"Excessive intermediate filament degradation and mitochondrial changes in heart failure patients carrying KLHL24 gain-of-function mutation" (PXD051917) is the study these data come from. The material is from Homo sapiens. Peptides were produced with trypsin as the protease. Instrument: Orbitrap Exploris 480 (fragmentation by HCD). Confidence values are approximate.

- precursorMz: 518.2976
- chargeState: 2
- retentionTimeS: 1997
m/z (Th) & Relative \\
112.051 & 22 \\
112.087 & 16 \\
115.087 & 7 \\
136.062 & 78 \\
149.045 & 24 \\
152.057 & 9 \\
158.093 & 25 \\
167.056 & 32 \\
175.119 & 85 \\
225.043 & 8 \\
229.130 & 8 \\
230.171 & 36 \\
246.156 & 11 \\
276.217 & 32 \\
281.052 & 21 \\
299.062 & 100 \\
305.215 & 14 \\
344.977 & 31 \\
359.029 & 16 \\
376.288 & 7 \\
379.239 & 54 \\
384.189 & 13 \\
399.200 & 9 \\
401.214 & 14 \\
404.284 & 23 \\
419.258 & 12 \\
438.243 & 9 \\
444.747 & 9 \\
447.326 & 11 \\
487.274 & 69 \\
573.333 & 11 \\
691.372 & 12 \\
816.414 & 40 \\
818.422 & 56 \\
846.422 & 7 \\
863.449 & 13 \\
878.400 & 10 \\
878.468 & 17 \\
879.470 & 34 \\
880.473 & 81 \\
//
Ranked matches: {"(+304.21)-SNQGVAR": 0.90}
Mods: a TMTpro tag on the N-terminus | Molecular formula: C36[13C]7H75N13[15N]2O14 | Mass error: +1.3 ppm | Intensity explained: 16% | Bonds covered: 3 of 6 | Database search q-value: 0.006 | Source protein: EMILIN-1 (EMILIN1, Q9Y6C2) | Neutral mass: 1034.581 Da
Marked peaks:
y_1	175.12
y_2	246.16
b_4	691.37
y_1-NH3	158.09
y_2-NH3	229.13
R-NH3 immonium	112.09
tag ion	305.22